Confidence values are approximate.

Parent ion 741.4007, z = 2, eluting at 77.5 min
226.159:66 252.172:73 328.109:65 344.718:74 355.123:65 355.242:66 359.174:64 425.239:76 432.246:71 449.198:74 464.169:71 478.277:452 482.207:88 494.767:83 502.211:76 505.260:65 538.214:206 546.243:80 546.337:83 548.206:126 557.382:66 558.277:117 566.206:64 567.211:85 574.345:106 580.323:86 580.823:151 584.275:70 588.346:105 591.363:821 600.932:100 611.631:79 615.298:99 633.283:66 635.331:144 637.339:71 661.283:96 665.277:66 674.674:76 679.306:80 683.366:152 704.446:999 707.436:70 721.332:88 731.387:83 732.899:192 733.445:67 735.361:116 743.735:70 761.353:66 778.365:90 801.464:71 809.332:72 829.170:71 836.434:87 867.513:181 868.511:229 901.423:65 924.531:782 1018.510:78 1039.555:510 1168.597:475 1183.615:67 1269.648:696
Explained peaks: 478.277 is y4, 591.363 is y5, 704.446 is y6, 867.513 is y7, 924.531 is y8, 1039.555 is y9, 1168.597 is y10, 1269.648 is y11, 635.331 is y11^2, 558.277 is b5, 615.298 is b6, 778.365 is b7, 425.239 is b4-H2O, 732.899 is prec-NH3^2
Sequences that fit: {"VLTEDGYILGVFR": "99%"}
Modified residues: none
Formula: C69H108N16O20
Calculated monoisotopic mass: 1480.7926 Da
Precursor mass error: -3.9 ppm
Cleavages seen: 8 of 12
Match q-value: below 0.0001
Source protein: Lipase (EDS130_LOCUS25703, A0A815KC76)
Measured neutral mass: 1480.787 Da

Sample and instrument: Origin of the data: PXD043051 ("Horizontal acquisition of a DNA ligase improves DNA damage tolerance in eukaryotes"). Organism: Adineta vaga. The sample: material: whole animal soluble protein extract. The protease used was trypsin. For these measurements the instrument was timsTOF Pro.